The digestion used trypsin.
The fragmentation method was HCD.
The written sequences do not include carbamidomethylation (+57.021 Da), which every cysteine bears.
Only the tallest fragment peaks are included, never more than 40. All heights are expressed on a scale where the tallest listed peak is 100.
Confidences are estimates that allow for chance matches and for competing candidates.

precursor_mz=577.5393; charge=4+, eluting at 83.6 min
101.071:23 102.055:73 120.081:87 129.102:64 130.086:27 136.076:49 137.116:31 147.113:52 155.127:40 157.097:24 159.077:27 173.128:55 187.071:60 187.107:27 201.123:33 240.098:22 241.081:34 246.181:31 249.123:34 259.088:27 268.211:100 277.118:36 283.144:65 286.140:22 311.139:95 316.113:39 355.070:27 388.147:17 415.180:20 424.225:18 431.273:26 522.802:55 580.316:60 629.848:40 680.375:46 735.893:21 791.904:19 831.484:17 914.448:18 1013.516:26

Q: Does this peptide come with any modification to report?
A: None to report.

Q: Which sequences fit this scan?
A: VGEEFEEQTVDGRPCKSLVK (confident)

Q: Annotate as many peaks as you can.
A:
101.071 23 immonium Q
102.055 73 immonium E
120.081 87 immonium F
129.102 64 a2
130.086 27 y1-NH3
136.076 49 ?
137.116 31 ?
147.113 52 y1
155.127 40 ?
157.097 24 b2
159.077 27 ?
173.128 55 ?
187.071 60 ?
187.107 27 ?
201.123 33 ?
240.098 22 ?
241.081 34 ?
246.181 31 y2
249.123 34 ?
259.088 27 ?
268.211 100 ?
277.118 36 ?
283.144 65 ?
286.140 22 b3
311.139 95 ?
316.113 39 GEE internal
355.070 27 ?
388.147 17 ?
415.180 20 b4
424.225 18 ?
431.273 26 ?
522.802 55 y9^2
580.316 60 y10^2
629.848 40 y11^2
680.375 46 y12^2
735.893 21 y13-NH3^2
791.904 19 ?
831.484 17 ?
914.448 18 ?
1013.516 26 ?

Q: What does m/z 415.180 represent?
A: You are looking at b4 at m/z 415.180, which corresponds to the first 4 residues (VGEE), charge 1+.

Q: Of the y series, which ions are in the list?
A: y1, y2, y9, y10, y11 and y12.